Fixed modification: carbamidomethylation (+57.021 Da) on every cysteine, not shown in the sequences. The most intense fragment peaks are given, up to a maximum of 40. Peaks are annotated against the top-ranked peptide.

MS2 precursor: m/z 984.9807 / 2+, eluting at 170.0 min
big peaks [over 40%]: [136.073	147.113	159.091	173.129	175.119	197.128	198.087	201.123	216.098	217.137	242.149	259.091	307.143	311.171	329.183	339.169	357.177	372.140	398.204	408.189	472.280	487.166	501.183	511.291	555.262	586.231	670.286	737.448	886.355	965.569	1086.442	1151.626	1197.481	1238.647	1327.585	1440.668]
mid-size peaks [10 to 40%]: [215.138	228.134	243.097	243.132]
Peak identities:
y1	147.113
y2	307.143
y3	408.189
y4	555.262
y5	670.286
y7	886.355
y9	1086.442
y11	1327.585
y12	1440.668
b2	201.123
b3	329.183
y10-NH3	1197.481
b3-H2O	311.171
b4-H2O	398.204
b5-H2O	511.291
b7-H2O	737.448
a2	173.129
internal QS-H2O	198.087
internal QS	216.098
internal LQ	242.149
Top hit: SLQSLILQAESEDFTCK
Probability: 0.99
Next best: none
Molecular formula: C84H137N21O31S; Theoretical neutral mass: 1967.9510 Da; Mass error: -2.1 ppm; Explained intensity: 52%; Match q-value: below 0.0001; Protein's organism: Schistosoma mansoni; Measured neutral mass: 1967.947 Da; Order not fixed by the main ion series: S1-L2, S4-L5, L7-Q8, A9-E10, S11-E12

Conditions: Taxon: Schistosoma mansoni. Experimental condition: material: male head; time: adult, 45 days after mouse infection; sex: male. The peptides come from proteins digested with trypsin.